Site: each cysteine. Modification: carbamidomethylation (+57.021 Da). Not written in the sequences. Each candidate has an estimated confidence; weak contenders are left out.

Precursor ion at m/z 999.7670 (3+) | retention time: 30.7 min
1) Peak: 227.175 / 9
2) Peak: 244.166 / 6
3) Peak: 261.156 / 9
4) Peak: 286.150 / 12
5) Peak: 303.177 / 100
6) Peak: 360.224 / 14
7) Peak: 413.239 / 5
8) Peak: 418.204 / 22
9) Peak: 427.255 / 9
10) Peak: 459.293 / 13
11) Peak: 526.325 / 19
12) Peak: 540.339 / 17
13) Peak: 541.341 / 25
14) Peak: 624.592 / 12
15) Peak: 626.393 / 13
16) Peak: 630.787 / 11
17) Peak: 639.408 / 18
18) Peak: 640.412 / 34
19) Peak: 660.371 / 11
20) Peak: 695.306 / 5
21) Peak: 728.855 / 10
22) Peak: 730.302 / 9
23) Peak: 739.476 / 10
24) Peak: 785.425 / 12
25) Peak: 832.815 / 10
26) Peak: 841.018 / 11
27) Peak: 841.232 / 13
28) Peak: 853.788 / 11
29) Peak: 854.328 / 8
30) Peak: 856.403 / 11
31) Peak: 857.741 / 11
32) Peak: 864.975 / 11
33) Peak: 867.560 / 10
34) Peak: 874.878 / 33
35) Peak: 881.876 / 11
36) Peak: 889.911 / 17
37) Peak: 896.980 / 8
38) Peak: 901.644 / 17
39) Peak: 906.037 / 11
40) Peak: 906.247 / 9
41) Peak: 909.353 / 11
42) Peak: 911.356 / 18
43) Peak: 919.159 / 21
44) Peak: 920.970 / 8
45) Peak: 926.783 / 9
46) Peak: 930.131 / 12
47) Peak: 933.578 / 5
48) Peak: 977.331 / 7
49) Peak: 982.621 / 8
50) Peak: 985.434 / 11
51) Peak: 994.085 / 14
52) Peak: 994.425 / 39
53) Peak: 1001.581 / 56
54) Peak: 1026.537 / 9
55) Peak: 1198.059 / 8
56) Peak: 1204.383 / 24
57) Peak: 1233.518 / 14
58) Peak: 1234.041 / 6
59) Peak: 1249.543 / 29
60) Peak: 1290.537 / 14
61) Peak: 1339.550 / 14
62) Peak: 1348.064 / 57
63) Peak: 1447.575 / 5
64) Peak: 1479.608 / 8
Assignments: y2 303.177 | y3 418.204 | y9^2 630.787 | y10^2 695.306 | y13^2 874.878 | b2 286.150 | b6 730.302 | b11 1249.543 | b13 1479.608 | b21^2 1290.537 | b22^2 1348.064 | b22-NH3^2 1339.550 | parent-NH3^3 994.085 | parent-NH3^3 13C 994.425
Peptide candidates:
- REEGEEGISFDTEEERQQWEDDQR, 90%
Modifications: none
Theoretical neutral mass: 2996.2656 Da
Error: +4.5 ppm
Share of listed intensity explained: 36%
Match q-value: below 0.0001
From protein: Pre-mRNA-splicing factor ATP-dependent RNA helicase PRP16 (DHX38, Q92620)
Position in protein: 297-320
Measured neutral mass: 2996.279 Da
Order not shown by the fragments: R1-E2, E3-E6, G7-D11, T12-E13, R16-D21, Q23-R24

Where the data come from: Origin (species): Homo sapiens. Sample details: strain: HEK293T; material: cells; treatment: paclitaxel (mitotic arrest); time: mitosis; medium: DMEM with 10% fetal bovine serum; extract: anti-FLAG immunoprecipitation, in-gel digest. Digest: trypsin. Instrument = Q Exactive HF; fragmentation = HCD.